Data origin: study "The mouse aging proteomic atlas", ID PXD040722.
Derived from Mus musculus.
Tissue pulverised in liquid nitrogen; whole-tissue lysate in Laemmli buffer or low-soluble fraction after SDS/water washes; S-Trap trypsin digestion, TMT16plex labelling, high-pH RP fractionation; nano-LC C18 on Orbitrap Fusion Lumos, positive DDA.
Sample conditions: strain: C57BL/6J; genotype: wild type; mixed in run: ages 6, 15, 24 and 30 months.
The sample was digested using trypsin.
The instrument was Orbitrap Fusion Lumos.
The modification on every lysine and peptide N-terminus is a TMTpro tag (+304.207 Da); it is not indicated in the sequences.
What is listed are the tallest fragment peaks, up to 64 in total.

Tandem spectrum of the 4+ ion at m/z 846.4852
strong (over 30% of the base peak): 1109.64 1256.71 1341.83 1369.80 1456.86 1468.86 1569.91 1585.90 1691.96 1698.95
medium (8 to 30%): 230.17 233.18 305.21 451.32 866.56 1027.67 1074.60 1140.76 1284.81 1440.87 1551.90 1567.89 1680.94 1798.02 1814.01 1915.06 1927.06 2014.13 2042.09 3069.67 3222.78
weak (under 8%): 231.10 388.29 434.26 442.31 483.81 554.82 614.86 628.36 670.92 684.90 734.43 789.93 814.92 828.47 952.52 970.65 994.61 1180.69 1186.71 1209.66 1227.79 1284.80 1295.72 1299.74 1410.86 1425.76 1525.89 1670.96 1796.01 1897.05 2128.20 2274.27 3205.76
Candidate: EKGADFLVTEVEN(deam)GGSLGSKK
Estimated confidence: 99%
Next best: nothing close
Modified residues: deamidation on N13
Monoisotopic mass: 3381.9138 Da
Error: -0.6 ppm
Explained intensity: 84%
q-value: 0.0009
From protein: Pyruvate kinase PKM (Pkm, P52480)
Protein positions: 187-207
Protein's organism: Mus musculus
Observed mass: 3381.912 Da
Order not fixed by the main ion series: G3-A4
Peak labels: y1 = 451.32, y2++ = 442.31, y3 = 970.65, y4 = 1027.67, y5 = 1140.76, y6 = 1227.79, y7 = 1284.81, y8 = 1341.83, y9 = 1456.86, y10 = 1585.90, y12 = 1814.01, y13 = 1915.06, y14 = 2014.13, y16 = 2274.27, b1 = 434.26, b2 = 866.56, b4 = 994.61, b5 = 1109.64, b6 = 1256.71, b7 = 1369.80, b8 = 1468.86, b9 = 1569.91, b10 = 1698.95, b11 = 1798.02, b12 = 1927.06, b13 = 2042.09, y10-H2O = 1567.89, y12-H2O = 1796.01, y13-H2O = 1897.05, b9-H2O = 1551.90, b10-H2O = 1680.94, a8 = 1440.87, a10 = 1670.96, p++ = 1691.96, TE internal = 231.10, tag ion = 305.21